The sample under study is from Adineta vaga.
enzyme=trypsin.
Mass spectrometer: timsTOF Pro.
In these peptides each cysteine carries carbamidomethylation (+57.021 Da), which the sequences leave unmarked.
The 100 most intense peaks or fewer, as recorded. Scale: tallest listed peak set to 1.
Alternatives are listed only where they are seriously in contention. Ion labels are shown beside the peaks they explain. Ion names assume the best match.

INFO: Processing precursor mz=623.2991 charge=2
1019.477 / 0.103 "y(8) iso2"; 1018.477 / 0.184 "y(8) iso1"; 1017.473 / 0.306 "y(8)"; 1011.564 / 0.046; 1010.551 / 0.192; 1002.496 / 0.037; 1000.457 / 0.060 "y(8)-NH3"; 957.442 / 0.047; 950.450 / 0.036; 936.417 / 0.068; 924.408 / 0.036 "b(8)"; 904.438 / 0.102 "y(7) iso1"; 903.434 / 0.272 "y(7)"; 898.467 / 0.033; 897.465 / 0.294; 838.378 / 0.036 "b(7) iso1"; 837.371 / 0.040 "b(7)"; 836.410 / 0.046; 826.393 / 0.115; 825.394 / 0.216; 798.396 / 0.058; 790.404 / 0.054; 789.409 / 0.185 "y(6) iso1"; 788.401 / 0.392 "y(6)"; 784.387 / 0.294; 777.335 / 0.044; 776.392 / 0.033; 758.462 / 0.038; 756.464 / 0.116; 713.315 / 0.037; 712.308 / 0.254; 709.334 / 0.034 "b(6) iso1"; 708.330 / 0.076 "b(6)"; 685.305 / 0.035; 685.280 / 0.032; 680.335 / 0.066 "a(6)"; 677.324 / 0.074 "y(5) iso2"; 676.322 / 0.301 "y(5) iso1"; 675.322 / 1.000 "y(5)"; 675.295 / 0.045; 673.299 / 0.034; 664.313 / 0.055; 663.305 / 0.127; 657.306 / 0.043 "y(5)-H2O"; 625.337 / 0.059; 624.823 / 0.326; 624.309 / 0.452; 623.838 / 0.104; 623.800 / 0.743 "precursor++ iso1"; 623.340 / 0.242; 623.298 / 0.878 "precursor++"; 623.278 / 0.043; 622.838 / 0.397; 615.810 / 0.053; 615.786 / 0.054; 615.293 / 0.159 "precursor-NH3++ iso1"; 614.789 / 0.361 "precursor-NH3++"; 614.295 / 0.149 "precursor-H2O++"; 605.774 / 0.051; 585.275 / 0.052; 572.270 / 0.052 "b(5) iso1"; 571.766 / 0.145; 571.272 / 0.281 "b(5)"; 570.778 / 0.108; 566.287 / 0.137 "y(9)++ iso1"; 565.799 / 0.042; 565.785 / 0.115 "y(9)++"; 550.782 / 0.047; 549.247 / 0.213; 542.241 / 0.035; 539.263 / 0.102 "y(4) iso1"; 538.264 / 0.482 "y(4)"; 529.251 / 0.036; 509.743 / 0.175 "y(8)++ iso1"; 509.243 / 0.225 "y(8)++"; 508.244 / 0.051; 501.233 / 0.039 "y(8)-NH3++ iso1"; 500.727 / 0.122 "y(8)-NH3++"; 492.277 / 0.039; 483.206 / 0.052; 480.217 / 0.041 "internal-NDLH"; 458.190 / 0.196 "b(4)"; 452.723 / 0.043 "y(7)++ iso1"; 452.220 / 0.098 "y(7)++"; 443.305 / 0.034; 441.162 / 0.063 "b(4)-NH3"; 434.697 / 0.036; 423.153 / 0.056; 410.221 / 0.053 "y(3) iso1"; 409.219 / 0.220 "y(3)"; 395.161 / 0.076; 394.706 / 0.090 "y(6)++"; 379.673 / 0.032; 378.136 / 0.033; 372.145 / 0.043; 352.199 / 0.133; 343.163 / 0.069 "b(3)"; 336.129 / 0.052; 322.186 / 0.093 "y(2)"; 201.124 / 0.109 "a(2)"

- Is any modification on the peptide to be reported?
  No, none.

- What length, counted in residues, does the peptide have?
  10 residues in total.

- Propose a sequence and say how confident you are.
  DLNDLHESFR
Confidence: confident

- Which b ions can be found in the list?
  b3, b4, b5, b6, b7 and b8.

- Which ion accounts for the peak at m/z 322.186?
  The signal at m/z 322.186 is annotated y(2): the last 2 residues (FR), charge 1+.